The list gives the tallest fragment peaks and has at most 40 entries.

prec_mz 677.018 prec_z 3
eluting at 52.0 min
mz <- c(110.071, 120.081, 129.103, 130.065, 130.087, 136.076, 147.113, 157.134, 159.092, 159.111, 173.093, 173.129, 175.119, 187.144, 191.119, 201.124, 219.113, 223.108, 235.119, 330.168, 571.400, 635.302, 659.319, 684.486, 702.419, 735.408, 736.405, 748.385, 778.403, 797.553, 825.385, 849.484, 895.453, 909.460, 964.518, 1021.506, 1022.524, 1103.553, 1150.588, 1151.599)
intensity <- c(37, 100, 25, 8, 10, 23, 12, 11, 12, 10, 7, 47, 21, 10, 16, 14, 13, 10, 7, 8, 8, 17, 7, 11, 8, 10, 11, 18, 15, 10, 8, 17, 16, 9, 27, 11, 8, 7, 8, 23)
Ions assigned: 147.113 y(1) +K; 635.302 y(6); 748.385 y(7) +L; 895.453 y(8) +F; 219.113 b(2) +FA; 825.385 b(8); 1021.506 b(10) +PV; 129.103 y(1)-H2O; 130.087 y(1)-NH3; 159.092 y(3)-H2O++; 191.119 a(2); 173.093 int AT; 235.119 int PH; 110.071 immonium H; 120.081 immonium F
Match: FAVDPHGTPVLFLNDATSK
Assignment confidence: high, 90%
PTMs: none
Chemical formula: C93H141N23O28
Monoisotopic mass: 2028.0316 Da
Explained intensity: 48%
Backbone bonds with an ion: 7 of 18
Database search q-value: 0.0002

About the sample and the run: The protease here was trypsin. Ions fragmented via HCD.